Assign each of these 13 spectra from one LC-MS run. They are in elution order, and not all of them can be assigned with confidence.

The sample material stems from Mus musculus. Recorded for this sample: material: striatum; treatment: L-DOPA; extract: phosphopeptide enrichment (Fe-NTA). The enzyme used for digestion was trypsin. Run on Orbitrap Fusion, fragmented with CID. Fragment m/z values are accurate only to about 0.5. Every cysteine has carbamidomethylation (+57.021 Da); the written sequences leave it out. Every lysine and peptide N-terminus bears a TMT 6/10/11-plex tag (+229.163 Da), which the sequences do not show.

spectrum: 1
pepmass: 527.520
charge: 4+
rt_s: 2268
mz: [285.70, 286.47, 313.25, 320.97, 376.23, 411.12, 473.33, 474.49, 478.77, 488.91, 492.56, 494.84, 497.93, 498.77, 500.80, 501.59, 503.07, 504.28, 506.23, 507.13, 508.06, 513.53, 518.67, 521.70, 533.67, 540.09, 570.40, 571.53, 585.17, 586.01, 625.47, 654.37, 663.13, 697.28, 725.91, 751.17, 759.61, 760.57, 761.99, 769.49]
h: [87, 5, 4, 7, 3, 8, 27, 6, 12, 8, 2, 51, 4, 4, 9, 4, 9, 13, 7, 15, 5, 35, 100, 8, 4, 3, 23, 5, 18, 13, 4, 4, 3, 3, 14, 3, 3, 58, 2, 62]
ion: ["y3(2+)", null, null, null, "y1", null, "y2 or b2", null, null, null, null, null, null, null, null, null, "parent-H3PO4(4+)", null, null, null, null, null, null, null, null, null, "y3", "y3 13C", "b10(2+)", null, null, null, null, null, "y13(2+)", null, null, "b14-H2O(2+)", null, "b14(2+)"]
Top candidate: SRSPGTPAGEGSGS[Phospho]PPK - 0.60 / SRSPGTPAGEGS[Phospho]GSPPK - 0.20 / SRS[Phospho]PGTPAGEGSGSPPK - 0.05
Taxon: Mus musculus | Measured neutral mass: 2106.051 Da

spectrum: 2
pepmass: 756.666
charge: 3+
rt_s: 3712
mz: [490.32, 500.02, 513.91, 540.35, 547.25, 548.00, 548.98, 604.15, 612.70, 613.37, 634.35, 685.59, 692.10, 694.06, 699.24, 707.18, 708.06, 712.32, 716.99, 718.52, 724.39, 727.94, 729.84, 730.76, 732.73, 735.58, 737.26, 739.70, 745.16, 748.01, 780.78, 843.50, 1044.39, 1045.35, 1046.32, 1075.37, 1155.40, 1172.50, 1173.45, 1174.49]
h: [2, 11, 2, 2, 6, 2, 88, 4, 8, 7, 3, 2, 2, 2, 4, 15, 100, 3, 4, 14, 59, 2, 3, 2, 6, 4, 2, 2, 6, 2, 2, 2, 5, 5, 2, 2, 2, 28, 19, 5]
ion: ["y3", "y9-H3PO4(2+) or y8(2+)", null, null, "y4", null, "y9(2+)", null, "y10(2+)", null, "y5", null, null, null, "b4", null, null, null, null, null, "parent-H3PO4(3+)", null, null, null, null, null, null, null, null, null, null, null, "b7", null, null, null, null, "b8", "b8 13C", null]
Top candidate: SQSS[Phospho]DTEQPS[Phospho]PTSGGGK - 0.50 / S[Phospho]QSSDTEQPS[Phospho]PTSGGGK - 0.25 / SQS[Phospho]SDTEQPS[Phospho]PTSGGGK - 0.15 / SQSSDT[Phospho]EQPS[Phospho]PTSGGGK - 0.05
Taxon: Mus musculus | Measured neutral mass: 2266.976 Da

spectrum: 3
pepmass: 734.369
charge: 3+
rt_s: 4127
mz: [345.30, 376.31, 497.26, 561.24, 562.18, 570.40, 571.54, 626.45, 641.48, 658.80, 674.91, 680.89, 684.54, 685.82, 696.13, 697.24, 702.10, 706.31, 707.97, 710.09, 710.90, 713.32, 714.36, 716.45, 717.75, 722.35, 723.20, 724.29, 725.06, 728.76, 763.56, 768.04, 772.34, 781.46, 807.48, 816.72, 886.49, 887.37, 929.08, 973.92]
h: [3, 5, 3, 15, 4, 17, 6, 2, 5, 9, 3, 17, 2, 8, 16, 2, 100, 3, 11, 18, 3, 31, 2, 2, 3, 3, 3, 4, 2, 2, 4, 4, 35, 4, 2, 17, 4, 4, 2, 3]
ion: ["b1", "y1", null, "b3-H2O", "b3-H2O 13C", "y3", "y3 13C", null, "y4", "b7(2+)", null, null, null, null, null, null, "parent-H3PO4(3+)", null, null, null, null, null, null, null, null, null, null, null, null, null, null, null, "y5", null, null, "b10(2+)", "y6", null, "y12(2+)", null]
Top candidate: DM[Oxidation]SPS[Phospho]KDNMAPPK - 0.55 / DM[Oxidation]S[Phospho]PSKDNMAPPK - 0.45
Taxon: Mus musculus | Measured neutral mass: 2200.085 Da

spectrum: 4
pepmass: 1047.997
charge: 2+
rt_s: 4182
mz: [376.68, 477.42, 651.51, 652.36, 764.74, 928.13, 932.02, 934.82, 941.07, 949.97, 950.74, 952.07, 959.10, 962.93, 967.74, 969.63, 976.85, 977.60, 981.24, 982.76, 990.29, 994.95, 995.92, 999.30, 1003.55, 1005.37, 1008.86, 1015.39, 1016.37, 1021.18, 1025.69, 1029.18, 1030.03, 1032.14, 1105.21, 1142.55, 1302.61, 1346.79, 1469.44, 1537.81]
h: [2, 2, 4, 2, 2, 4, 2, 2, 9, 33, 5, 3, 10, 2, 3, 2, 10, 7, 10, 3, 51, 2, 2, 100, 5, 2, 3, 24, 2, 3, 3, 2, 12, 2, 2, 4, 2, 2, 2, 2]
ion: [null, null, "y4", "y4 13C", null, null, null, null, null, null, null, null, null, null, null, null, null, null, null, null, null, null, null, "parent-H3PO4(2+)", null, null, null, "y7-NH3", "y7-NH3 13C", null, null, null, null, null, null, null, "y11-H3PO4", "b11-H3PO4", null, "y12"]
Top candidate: ISQHGGS[Phospho]STS[Phospho]LSSTK - 0.30 / ISQHGGS[Phospho]S[Phospho]TSLSSTK - 0.20 / ISQHGGS[Phospho]ST[Phospho]SLSSTK - 0.15 / ISQHGGSS[Phospho]TS[Phospho]LSSTK - 0.10
Measured neutral mass: 2093.979 Da

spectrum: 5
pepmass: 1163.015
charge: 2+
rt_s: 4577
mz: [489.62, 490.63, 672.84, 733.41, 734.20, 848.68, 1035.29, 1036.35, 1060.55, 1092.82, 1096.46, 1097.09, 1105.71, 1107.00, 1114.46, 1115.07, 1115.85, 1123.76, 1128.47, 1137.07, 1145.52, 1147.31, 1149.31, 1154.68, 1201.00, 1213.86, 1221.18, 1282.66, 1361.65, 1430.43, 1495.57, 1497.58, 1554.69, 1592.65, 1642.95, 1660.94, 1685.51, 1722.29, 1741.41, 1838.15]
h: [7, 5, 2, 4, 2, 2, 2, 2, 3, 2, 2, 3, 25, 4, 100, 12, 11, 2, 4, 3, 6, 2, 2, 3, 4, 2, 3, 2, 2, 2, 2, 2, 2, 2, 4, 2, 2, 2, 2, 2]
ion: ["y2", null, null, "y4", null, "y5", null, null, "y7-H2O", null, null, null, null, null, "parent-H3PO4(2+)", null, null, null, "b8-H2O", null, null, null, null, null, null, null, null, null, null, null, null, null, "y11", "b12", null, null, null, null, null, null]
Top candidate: GSTES[Phospho]CNTTTEDEDLK - 0.35 / GS[Phospho]TESCNTTTEDEDLK - 0.25 / GST[Phospho]ESCNTTTEDEDLK - 0.20
Measured neutral mass: 2324.015 Da

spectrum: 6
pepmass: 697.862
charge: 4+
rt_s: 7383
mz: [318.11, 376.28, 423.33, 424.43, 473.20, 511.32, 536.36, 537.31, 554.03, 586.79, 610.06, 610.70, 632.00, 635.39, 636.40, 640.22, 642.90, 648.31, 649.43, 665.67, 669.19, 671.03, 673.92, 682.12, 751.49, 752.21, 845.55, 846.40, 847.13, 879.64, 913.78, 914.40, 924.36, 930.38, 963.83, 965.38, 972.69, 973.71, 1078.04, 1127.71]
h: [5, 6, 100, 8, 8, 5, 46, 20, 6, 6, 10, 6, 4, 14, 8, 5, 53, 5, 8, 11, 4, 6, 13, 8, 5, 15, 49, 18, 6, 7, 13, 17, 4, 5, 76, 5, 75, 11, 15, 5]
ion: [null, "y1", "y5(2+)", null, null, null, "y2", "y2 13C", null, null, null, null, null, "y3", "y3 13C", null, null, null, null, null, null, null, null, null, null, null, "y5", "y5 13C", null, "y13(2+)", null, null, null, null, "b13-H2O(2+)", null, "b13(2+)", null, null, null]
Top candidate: LKEDSEAESTES[Phospho]VPLVCK - 0.30 / LKEDSEAES[Phospho]TESVPLVCK - 0.25 / LKEDSEAEST[Phospho]ESVPLVCK - 0.20 / LKEDS[Phospho]EAESTESVPLVCK - 0.15
Taxon: Mus musculus | Measured neutral mass: 2787.419 Da

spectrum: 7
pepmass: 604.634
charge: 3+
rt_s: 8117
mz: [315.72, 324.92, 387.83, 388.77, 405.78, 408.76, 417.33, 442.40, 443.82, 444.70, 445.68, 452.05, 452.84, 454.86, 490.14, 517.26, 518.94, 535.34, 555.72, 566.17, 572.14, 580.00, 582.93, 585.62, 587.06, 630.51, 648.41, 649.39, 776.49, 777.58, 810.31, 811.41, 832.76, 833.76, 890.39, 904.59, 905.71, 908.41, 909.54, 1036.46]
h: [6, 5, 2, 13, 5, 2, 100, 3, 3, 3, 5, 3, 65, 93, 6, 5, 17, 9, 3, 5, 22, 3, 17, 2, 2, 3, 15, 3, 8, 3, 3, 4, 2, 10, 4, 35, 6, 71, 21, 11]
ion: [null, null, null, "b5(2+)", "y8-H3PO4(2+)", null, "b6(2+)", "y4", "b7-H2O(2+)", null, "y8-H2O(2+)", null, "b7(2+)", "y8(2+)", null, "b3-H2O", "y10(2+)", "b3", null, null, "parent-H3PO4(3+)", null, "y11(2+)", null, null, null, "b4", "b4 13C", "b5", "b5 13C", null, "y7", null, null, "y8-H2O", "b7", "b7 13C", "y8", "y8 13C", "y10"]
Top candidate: AFSIQGAPSDS[Phospho]GPLR - 0.80 / AFSIQGAPS[Phospho]DSGPLR - 0.20
Measured neutral mass: 1810.880 Da

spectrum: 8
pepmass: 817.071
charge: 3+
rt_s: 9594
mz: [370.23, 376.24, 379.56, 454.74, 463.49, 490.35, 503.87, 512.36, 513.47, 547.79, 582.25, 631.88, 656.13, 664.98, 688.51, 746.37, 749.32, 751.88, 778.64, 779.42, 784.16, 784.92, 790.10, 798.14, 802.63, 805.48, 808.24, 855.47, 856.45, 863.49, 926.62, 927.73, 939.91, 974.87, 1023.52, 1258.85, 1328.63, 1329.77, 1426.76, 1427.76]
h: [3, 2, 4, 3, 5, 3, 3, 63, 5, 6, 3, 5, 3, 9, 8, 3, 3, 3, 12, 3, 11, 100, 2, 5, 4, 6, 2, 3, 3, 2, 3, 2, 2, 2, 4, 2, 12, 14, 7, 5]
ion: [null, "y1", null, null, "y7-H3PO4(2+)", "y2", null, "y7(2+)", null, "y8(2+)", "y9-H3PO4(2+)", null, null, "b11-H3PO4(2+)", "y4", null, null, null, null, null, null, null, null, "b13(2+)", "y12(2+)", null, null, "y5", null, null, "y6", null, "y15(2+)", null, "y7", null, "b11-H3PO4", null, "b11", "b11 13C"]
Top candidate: ILDTSSLTQS[Phospho]APAS[Phospho]PTNK - 0.25 / ILDTS[Phospho]SLTQSAPAS[Phospho]PTNK - 0.20 / ILDTSS[Phospho]LTQSAPAS[Phospho]PTNK - 0.20 / ILDTSSLT[Phospho]QSAPAS[Phospho]PTNK - 0.15
Taxon: Mus musculus | Measured neutral mass: 2448.191 Da

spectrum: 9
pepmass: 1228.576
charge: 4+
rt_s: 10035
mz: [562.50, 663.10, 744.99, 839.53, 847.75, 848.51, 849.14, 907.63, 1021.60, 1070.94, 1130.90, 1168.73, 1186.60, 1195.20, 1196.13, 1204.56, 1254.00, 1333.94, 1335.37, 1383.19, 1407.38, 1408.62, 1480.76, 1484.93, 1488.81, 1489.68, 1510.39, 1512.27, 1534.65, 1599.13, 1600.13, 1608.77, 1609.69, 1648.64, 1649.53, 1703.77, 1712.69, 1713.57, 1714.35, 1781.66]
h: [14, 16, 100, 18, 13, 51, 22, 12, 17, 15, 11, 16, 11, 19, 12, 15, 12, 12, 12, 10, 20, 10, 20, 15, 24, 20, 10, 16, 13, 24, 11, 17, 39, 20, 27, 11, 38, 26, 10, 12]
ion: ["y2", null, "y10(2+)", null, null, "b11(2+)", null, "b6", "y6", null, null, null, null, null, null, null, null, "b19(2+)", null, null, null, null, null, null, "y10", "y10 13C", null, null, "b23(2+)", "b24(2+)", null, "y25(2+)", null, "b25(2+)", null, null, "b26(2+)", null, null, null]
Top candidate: YGTELNQGDMKPPSY[Phospho]DSDEGNETEVQPQQNSQLMWK - 0.30 / YGTELNQGDMKPPSYDS[Phospho]DEGNETEVQPQQNSQLMWK - 0.25 / YGTELNQGDMKPPS[Phospho]YDSDEGNETEVQPQQNSQLMWK - 0.25 / YGTELNQGDMKPPSYDSDEGNET[Phospho]EVQPQQNSQLMWK - 0.10
Taxon: Mus musculus | Measured neutral mass: 4910.275 Da

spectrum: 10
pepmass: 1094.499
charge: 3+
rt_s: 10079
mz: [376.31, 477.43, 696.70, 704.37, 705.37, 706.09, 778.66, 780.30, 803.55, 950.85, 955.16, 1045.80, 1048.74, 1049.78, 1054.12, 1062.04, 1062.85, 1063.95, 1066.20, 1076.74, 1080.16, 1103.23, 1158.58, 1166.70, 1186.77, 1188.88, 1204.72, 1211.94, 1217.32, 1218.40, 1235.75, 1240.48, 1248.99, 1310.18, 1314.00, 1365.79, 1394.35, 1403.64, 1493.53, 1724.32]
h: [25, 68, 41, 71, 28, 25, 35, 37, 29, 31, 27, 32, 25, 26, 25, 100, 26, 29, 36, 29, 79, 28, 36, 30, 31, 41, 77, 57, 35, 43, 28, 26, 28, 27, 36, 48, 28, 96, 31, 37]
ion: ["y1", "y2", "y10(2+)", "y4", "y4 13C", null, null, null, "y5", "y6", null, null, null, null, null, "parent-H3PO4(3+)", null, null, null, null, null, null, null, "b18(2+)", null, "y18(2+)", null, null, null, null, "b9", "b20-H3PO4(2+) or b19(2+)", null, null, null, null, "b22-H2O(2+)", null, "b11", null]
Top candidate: DVMSDETNNEETES[Phospho]PSQEFVNITK - 0.75 / DVMSDETNNEET[Phospho]ESPSQEFVNITK - 0.05 / DVMS[Phospho]DETNNEETESPSQEFVNITK - 0.05
Taxon: Mus musculus | Measured neutral mass: 3280.475 Da

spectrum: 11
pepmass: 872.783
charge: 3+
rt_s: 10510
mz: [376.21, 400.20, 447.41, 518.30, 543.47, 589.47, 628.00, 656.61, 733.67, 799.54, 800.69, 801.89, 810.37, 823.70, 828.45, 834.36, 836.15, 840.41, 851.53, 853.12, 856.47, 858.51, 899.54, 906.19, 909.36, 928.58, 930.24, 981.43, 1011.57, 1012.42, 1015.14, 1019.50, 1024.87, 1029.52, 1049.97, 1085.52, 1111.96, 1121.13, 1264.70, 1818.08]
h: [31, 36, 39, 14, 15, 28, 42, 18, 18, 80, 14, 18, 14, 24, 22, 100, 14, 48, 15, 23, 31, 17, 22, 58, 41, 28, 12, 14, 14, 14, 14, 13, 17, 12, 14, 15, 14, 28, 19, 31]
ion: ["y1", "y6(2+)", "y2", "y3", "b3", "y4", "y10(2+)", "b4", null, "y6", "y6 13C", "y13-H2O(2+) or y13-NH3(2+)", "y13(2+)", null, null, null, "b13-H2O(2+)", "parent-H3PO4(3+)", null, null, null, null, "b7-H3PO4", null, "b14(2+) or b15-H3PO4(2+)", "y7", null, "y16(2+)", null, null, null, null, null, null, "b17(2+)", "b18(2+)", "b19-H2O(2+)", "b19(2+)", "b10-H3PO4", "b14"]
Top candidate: TLVLSSS[Phospho]PTS[Phospho]PTQEPLAAAK - 0.40 / TLVLS[Phospho]SSPTS[Phospho]PTQEPLAAAK - 0.25 / TLVLSS[Phospho]SPTS[Phospho]PTQEPLAAAK - 0.15 / TLVLSSS[Phospho]PT[Phospho]SPTQEPLAAAK - 0.05
Taxon: Mus musculus | Measured neutral mass: 2615.327 Da

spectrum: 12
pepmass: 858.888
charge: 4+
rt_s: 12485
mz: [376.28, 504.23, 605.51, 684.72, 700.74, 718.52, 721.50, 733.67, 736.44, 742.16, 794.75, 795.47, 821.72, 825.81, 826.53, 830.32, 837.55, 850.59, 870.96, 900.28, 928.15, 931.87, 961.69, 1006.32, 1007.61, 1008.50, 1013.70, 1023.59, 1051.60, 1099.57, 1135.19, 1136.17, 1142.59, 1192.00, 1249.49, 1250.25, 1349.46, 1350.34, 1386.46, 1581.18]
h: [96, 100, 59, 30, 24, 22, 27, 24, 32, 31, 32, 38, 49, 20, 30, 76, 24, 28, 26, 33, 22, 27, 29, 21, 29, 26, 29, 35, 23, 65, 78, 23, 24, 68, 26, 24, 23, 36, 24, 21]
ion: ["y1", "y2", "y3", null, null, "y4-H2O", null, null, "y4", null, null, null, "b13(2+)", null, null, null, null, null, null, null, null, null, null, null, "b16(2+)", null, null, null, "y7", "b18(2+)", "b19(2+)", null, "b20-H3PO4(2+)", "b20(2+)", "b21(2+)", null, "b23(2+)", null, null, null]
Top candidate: SEPSS[Phospho]PDHGSS[Phospho]AIEQDLAALDAEMTQK - 0.20 / SEPS[Phospho]S[Phospho]PDHGSSAIEQDLAALDAEMTQK - 0.20 / SEPSS[Phospho]PDHGS[Phospho]SAIEQDLAALDAEMTQK - 0.20 / S[Phospho]EPSS[Phospho]PDHGSSAIEQDLAALDAEMTQK - 0.10
Measured neutral mass: 3431.523 Da

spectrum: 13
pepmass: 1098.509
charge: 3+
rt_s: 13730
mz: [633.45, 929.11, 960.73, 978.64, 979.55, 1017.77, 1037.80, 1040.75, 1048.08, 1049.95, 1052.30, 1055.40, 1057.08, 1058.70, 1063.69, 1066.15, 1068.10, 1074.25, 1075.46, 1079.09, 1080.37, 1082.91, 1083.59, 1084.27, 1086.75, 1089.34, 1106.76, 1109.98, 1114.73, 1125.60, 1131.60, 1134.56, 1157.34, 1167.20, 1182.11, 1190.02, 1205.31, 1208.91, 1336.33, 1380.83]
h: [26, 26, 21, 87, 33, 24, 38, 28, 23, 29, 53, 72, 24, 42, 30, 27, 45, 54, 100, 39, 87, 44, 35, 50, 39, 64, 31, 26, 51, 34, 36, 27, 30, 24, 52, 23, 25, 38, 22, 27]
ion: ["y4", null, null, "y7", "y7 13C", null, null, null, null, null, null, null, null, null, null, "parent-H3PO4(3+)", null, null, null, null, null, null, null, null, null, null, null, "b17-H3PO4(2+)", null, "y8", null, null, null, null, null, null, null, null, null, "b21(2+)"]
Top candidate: ES[Phospho]ETFSDSS[Phospho]PIEIIDEFPTFVSAK - 0.10 / ESETFS[Phospho]DSS[Phospho]PIEIIDEFPTFVSAK - 0.10 / ESETFSDS[Phospho]S[Phospho]PIEIIDEFPTFVSAK - 0.05 / ESET[Phospho]FSDSS[Phospho]PIEIIDEFPTFVSAK - 0.05
Measured neutral mass: 3292.505 Da